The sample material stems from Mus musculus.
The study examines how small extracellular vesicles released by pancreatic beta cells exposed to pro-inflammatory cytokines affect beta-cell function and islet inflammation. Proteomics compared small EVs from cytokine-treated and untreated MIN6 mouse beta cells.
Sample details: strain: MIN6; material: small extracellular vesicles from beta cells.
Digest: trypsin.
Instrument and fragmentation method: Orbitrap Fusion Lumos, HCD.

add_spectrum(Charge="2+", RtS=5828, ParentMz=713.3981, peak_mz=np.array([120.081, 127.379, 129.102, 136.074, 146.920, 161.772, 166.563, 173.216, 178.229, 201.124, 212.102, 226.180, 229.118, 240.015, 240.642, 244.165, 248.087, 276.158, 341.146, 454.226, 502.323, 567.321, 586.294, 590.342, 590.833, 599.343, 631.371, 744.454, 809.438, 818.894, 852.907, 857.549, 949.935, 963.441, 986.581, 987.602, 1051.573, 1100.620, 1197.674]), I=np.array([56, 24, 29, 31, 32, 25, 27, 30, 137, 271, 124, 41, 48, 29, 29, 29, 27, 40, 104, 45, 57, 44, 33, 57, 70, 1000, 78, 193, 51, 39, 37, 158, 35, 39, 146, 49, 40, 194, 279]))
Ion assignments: 129.102 = y1-H2O, 201.124 = a2, 212.102 = internal-PN, 229.118 = b2, 276.158 = y2, 341.146 = internal-PNE, 502.323 = y4, 590.342 = y10-H2O++, 590.833 = y10-NH3++, 599.343 = y10++, 631.371 = y5, 744.454 = y6, 857.549 = y7, 986.581 = y8, 1100.620 = y9, 1197.674 = y10
Peptide call: DLPNELIELLEK
Probability: 0.99
Could also be: none close
Molecular formula: C64H108N14O22; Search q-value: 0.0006; Order not shown by the fragments: D1-L2, E11-K12